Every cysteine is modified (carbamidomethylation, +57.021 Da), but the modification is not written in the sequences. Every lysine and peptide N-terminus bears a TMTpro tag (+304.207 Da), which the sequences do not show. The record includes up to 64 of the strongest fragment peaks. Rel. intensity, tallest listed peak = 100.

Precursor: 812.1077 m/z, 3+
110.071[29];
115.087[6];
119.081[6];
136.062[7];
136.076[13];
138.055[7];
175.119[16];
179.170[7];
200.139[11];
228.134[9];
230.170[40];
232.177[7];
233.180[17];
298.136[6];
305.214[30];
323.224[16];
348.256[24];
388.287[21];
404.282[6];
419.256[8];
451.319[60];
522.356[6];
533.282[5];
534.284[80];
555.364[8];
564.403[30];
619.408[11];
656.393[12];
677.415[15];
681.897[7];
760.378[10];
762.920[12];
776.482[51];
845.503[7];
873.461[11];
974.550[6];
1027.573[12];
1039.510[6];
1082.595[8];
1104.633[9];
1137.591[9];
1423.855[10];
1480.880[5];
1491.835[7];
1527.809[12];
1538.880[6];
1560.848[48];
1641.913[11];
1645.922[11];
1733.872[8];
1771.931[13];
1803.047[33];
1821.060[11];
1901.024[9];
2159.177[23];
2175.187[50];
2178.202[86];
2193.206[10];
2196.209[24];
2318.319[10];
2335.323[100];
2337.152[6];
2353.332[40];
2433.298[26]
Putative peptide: NDPELGKES[Phospho]PDLK
ID confidence: almost certain
Theoretical neutral mass: 2433.2974 Da
Explained intensity: 33%
Backbone bonds with an ion: 9 of 12
Measured neutral mass: 2433.301 Da
Labelled peaks: whole tag 305.214 | b1 419.256 | y1 451.319 | b2 534.284 | y2 564.403 | b7++ 681.897 | b4 760.378 | y4 776.482 | y5-H3PO4 845.503 | b5 873.461 | y6-H3PO4 974.550 | b8 1491.835 | b9-H3PO4 1560.848 | y11-H3PO4 1803.047 | y11 1901.024

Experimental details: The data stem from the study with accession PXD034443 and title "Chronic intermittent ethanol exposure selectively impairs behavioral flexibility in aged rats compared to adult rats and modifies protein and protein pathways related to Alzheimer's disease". The sample was obtained from Rattus norvegicus. Sample details: material: hippocampus; time: aged (70 weeks old at start); extract: phosphopeptide enrichment; tmt mix: ethanol gavage and water gavage rats; fraction: 5. Protein digestion was performed with trypsin. Instrument | Q Exactive HF.